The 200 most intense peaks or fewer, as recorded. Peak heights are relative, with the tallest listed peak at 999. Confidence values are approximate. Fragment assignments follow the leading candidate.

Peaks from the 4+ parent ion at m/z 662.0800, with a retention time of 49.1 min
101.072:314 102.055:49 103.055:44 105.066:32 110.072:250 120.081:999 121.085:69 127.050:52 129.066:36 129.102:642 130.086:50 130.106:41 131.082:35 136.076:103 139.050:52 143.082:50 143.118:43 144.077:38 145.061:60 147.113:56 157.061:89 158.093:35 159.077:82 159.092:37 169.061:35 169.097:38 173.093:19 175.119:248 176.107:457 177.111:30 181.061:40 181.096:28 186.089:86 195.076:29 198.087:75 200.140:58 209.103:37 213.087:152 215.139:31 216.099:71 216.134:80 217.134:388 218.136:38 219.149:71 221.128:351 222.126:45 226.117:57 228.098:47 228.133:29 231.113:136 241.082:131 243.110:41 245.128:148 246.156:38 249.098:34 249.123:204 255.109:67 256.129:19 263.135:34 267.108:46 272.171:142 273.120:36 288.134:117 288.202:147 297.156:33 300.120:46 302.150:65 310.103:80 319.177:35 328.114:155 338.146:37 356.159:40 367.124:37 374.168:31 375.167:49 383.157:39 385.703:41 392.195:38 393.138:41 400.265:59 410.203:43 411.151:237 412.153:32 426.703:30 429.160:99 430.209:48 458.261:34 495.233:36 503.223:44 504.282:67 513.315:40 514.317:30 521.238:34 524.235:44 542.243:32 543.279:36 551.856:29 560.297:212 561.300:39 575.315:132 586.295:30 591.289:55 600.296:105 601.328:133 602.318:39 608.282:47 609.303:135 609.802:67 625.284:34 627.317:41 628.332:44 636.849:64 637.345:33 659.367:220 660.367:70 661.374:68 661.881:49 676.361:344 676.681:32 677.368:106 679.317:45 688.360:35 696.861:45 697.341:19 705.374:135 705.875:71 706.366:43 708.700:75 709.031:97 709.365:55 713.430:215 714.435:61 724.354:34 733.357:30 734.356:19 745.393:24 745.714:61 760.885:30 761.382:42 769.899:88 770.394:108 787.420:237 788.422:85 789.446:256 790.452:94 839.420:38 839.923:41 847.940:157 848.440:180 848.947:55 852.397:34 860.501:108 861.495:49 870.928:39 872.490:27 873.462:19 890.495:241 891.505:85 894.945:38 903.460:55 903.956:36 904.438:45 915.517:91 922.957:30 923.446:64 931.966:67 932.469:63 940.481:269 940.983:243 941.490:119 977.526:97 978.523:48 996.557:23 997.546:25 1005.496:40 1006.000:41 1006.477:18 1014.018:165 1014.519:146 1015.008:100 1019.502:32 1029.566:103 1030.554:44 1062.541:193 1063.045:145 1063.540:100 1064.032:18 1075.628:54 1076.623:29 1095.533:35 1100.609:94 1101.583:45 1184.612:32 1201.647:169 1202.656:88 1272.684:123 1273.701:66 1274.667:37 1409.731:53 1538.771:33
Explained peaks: y1 at 175.119, y2 at 272.171, y3 at 400.265, y4 at 560.297, y5 at 659.367, y6 at 787.420, y7 at 915.517, y7²⁺ at 458.261, y8 at 1029.566, y9 at 1100.609, y10 at 1201.647, y10²⁺ at 601.328, y11 at 1272.684, y11²⁺ at 636.849, y12 at 1409.731, y12²⁺ at 705.374, y13 at 1538.771, y13²⁺ at 769.899, y15²⁺ at 847.940, y17²⁺ at 940.481, y17³⁺ at 627.317, y18²⁺ at 1014.018, y19²⁺ at 1062.541, y19³⁺ at 708.700, b2 at 249.123, b5 at 521.238, y1-NH3 at 158.093, y4-NH3 at 543.279, y6-NH3 at 770.394, y6-NH3²⁺ at 385.703, y10-NH3 at 1184.612, y11-NH3²⁺ at 628.332, y12-NH3²⁺ at 696.861, y13-H2O²⁺ at 760.885, y13-NH3²⁺ at 761.382, y15-NH3²⁺ at 839.420, y16-NH3²⁺ at 903.460, y17-NH3²⁺ at 931.966, y18-NH3²⁺ at 1005.496, b2-H2O at 231.113, b3-H2O at 288.134, b4-H2O at 375.167, b5-H2O at 503.223, a2 at 221.128, internal GS-H2O at 127.050, internal TG-CO at 131.082, internal GS at 145.061, internal TG at 159.077, internal AT at 173.093, internal GQ at 186.089, internal SQ-H2O at 198.087, internal QV-CO at 200.140, internal HA at 209.103, internal SQ at 216.099, internal PF-CO at 217.134, internal QP at 226.117, internal QV at 228.133, internal GQG at 243.110, internal PF at 245.128, internal EH-H2O at 249.098, internal GSQ-H2O at 255.109, internal EH at 267.108, internal GSQ at 273.120, internal PFG at 302.150, internal EHA at 338.146, internal TGSQ at 374.168, internal QPFG at 430.209, internal PFGQGV at 586.295, Q immonium at 101.072, E immonium at 102.055, H immonium at 110.072, F immonium at 120.081, F immonium iso1 at 121.085, internal PF-CO iso1 at 218.136, y4 iso1 at 561.300, y11²⁺ iso1 at 637.345, y5 iso1 at 660.367, y12²⁺ iso1 at 705.875, y19³⁺ iso1 at 709.031, y19³⁺ iso2 at 709.365, y6 iso1 at 788.422, y15-NH3²⁺ iso1 at 839.923, y15²⁺ iso1 at 848.440, y15²⁺ iso2 at 848.947, y16-NH3²⁺ iso1 at 903.956, y17-NH3²⁺ iso1 at 932.469, y17²⁺ iso1 at 940.983, y17²⁺ iso2 at 941.490, y18-NH3²⁺ iso1 at 1006.000, y18²⁺ iso1 at 1014.519, y19²⁺ iso1 at 1063.045, y19²⁺ iso2 at 1063.540, y10 iso1 at 1202.656
Potential peptides: {"FTGSQPFGQGVEHATANKQVC(cam)KPR at M+1": 0.90}
PTMs: carbamidomethylation on C21; Cleavages seen: 18 of 23; Source protein: Thrombospondin-1 (THBS1, P07996); Observed mass: 2644.291 Da (M+1 peak); Order taken from the database: F1-T2, G3-Q5, G8-Q9, G10-V11

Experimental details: The sample was prepared from Homo sapiens. Recorded for this sample: material: peripheral blood mononuclear cells; treatment: inflammatory stimulation; extract: cytoplasmic protein fraction; method: Q Exactive, shotgun LC-MS/MS. The proteins had been digested by trypsin. How were the ions fragmented? By HCD.